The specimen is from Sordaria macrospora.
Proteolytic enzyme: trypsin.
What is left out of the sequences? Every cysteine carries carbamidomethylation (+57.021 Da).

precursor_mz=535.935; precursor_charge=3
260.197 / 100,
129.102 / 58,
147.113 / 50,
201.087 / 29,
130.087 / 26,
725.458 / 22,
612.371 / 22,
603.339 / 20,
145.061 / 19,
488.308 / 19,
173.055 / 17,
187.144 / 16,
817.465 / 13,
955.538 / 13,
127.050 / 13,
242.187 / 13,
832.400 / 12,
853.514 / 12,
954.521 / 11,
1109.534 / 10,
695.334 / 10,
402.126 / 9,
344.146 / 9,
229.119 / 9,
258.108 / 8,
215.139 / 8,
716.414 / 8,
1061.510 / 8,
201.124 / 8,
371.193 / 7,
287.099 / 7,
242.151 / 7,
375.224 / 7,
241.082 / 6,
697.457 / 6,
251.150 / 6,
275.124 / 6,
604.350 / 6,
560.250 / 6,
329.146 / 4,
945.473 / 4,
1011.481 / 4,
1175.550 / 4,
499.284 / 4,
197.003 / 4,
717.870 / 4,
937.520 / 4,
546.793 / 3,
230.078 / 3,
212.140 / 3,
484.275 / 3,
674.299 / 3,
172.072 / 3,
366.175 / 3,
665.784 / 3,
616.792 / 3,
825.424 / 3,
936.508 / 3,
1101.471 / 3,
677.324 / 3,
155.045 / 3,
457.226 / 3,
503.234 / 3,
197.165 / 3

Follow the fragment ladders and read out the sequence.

The precursor has m/z 535.935 and charge 3+, which gives a neutral mass of 1604.783 Da.

Series: y; read from: C-terminus; start: water plus a proton (19.018):
y1 147.113: +128.095 = K
y2 260.197: +113.084 = L/I
y3 375.224: +115.027 = D
y4 488.308: +113.084 = L/I
y5 603.339: +115.031 = D
y6 716.414: +113.075 = L/I
y7 817.465: +101.051 = T
y8 954.521: +137.056 = H
Subtract the last y ion from the whole peptide (MH+): 651.27 = an unread stretch

The b series is read from the N-terminus and starts from a proton (1.007):
b2 173.055: +172.048 = a mass that would fit D + G
b3 287.099: +114.044 = N
b4 402.126: +115.027 = D

Across the two ladders, b 402.126 to the complement of y 954.521: 250.15 = a mass that would fit H + L/I

Reading, N- to C-terminus: <gap 172.048>ND<gap 250.15>HTLDLDLK (unresolved stretches are given as masses). Leu and Ile weigh the same, so both are written L.

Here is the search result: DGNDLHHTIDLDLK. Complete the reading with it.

DG weighs 172.048, for the gap of 172.048.
LH weighs 250.143, for the gap of 250.15.
Its calculated mass is 1604.779 Da, and the precursor gives 1604.783.

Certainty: firm
Annotated peaks:
- y2, 260.20
- y1-H2O, 129.10
- y1, 147.11
- y1-NH3, 130.09
- y5, 603.34
- a2, 145.06
- y4, 488.31
- b2, 173.06
- int. TI-CO, 187.14
- y7, 817.47
- y2-H2O, 242.19
- y8, 954.52
- b4, 402.13
- int. DLD, 344.15
- int. DL, 229.12
- int. TI, 215.14
- y6, 716.41
- int. DL-CO, 201.12
- b3, 287.10
- y3, 375.22
- int. LH, 251.15
- int. HH, 275.12
- int. ND, 230.08
- int. GN, 172.07
- int. DLH, 366.18
- y8-H2O, 936.51
- b2-H2O, 155.05
- int. IDLD, 457.23
- int. DLHH, 503.23